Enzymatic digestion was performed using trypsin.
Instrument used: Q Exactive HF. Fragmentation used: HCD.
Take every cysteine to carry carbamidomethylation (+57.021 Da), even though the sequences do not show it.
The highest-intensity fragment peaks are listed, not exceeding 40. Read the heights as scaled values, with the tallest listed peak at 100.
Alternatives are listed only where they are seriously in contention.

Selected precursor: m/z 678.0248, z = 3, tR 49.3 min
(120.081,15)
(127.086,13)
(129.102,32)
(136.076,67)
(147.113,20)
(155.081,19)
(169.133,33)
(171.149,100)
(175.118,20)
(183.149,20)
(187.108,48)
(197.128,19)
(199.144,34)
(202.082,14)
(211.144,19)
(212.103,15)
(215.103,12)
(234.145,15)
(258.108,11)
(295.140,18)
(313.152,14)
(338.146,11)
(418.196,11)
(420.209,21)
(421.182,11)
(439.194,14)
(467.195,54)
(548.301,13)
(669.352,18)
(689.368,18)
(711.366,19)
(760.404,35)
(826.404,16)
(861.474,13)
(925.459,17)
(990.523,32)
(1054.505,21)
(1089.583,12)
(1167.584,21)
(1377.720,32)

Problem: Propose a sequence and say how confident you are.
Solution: VVSGPGGTPIIEVDYKGESK, 99%

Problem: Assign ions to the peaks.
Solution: 171.15 = a2 | 136.08 = immonium Y | 187.11 = VS internal | 199.14 = b2 | 129.10 = y1-H2O | 1377.72 = y12 | 420.21 = y4 | 1054.51 = y9 | 1167.58 = y10 | 147.11 = y1 | 183.15 = PI-CO internal | 211.14 = PI internal | 155.08 = GP internal | 711.37 = y6 | 689.37 = y12²⁺ | 925.46 = y8 | 826.40 = y7 | 212.10 = GPG internal | 234.15 = y2 | 313.15 = PGGT internal | 127.09 = GP-CO internal | 548.30 = y5 | 1089.58 = b12-H2O | 215.10 = VD internal

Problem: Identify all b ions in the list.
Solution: b2.

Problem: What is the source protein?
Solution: Protein heat shock protein Hsp70 (HSP70A, B7FQ84), residues 95 to 114.

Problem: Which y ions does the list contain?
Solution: y1, y2, y4, y5, y6, y7, y8, y9, y10 and y12.

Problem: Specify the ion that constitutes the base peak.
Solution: m/z 171.149 is labelled a2, which refers to the first 2 residues (VV), charge 1+, minus CO.